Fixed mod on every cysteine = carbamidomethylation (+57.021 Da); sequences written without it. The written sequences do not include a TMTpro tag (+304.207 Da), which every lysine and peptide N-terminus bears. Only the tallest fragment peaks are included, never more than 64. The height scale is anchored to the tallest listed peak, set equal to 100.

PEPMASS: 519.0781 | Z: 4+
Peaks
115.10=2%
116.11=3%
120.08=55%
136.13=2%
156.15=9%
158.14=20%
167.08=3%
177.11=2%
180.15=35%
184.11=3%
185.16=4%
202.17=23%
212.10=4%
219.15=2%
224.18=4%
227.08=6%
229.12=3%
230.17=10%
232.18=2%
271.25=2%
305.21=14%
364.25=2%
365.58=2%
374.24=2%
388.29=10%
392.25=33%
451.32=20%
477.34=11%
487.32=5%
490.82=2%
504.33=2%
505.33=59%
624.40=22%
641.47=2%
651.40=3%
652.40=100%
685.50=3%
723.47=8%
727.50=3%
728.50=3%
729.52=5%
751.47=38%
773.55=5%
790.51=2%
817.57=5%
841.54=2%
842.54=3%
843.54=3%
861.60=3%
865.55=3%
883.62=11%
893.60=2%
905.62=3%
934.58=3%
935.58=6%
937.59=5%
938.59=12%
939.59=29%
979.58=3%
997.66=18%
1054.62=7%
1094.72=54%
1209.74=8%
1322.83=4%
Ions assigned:
120.08,imm F
184.11,internal-PN-CO
212.10,internal-PN
229.12,internal-ID
305.21,whole tag
364.25,a1
365.58,y4 3+
392.25,b1
451.32,y1
477.34,a2
487.32,b2-H2O
490.82,y3-NH3 2+
505.33,b2
624.40,a3
652.40,b3
723.47,a4
751.47,b4
883.62,y2
979.58,b6
997.66,y3
1094.72,y4
1209.74,y5
1322.83,y6
Candidate: SLFVIDPNKK 0.99
Modifications: only the fixed ones
Chemical formula: C78[13C]21H164N16[15N]6O24
Calculated mass: 2072.2815 Da
Error: +0.8 ppm
Explained intensity: 65%
Cleavages seen: 9 of 9
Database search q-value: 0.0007
Measured neutral mass: 2072.283 Da
Stretches of unproven order: none

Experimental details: Digestion of the proteins employed trypsin. Spectra were acquired on Orbitrap Exploris 480. Processing: isotope clusters collapsed and converted to charge 1; other peaks left as measured.